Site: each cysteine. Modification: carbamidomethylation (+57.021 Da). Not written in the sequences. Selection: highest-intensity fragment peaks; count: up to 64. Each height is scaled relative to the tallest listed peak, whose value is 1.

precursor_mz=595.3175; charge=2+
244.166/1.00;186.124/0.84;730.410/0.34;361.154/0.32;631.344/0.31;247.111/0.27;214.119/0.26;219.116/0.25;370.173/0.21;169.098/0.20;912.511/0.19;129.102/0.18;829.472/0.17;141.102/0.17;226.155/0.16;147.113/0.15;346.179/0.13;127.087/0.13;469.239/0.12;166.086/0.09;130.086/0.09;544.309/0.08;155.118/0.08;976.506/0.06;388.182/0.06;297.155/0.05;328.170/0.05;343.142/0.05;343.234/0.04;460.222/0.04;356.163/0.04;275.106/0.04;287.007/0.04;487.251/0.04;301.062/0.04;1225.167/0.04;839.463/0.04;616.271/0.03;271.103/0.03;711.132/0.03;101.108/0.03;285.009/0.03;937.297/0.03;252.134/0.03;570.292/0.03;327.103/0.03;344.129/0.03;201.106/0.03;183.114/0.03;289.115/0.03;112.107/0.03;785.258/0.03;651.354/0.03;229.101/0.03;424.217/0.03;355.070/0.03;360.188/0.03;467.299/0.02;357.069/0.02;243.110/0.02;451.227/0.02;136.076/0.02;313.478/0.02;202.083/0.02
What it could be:
#1 NVM[+15.9949]VVSGGSVPK	firm, 99%
Formula: C50H88N14O17S; Bonds covered: 8 of 11; From protein: Glycine reductase complex protein GrdC (grdC, S6A7X5); Position in protein: 279-290; Order taken from the database: N1-V2, G7-S9
Fragment ions:
244.166/1.00 [y_2+];186.124/0.84 [a_2+];730.410/0.34 [y_8+];361.154/0.32 [b_3+];631.344/0.31 [y_7+];247.111/0.27 [int. VM[+15.9949]];214.119/0.26 [b_2+];219.116/0.25 [int. VM[+15.9949]-CO];370.173/0.21 [n/a];169.098/0.20 [n/a];912.511/0.19 [y_10-CH4SO+];129.102/0.18 [y_1-H2O+];829.472/0.17 [y_9+];141.102/0.17 [n/a];226.155/0.16 [y_2-H2O+];147.113/0.15 [y_1+];346.179/0.13 [int. VM[+15.9949]V];127.087/0.13 [n/a];469.239/0.12 [n/a];166.086/0.09 [n/a];130.086/0.09 [y_1-NH3+];544.309/0.08 [y_6+];155.118/0.08 [n/a];976.506/0.06 [y_10+];388.182/0.06 [n/a];297.155/0.05 [b_3-CH4SO+];328.170/0.05 [n/a];343.142/0.05 [b_3-H2O+];343.234/0.04 [y_3+];460.222/0.04 [b_4+];356.163/0.04 [n/a];275.106/0.04 [n/a];287.007/0.04 [n/a];487.251/0.04 [n/a];301.062/0.04 [n/a];1225.167/0.04 [n/a];839.463/0.04 [n/a];616.271/0.03 [n/a];271.103/0.03 [n/a];711.132/0.03 [n/a];101.108/0.03 [imm. K];285.009/0.03 [n/a];937.297/0.03 [n/a];252.134/0.03 [n/a];570.292/0.03 [n/a];327.103/0.03 [n/a];344.129/0.03 [b_3-NH3+];201.106/0.03 [n/a];183.114/0.03 [n/a];289.115/0.03 [int. SGGS];112.107/0.03 [n/a];785.258/0.03 [n/a];651.354/0.03 [n/a];229.101/0.03 [n/a];424.217/0.03 [n/a];355.070/0.03 [n/a];360.188/0.03 [n/a];467.299/0.02 [n/a];357.069/0.02 [n/a];243.110/0.02 [n/a];451.227/0.02 [n/a];136.076/0.02 [n/a];313.478/0.02 [n/a];202.083/0.02 [int. SGG]

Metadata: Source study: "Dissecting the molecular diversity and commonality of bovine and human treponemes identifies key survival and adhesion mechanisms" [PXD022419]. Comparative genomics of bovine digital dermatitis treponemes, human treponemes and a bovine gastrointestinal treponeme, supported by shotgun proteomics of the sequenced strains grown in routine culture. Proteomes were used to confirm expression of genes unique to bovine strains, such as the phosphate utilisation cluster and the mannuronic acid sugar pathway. Recorded for this sample: organism: Treponema pedis; material: cell pellet. The protease used was trypsin. The instrument used was Q Exactive.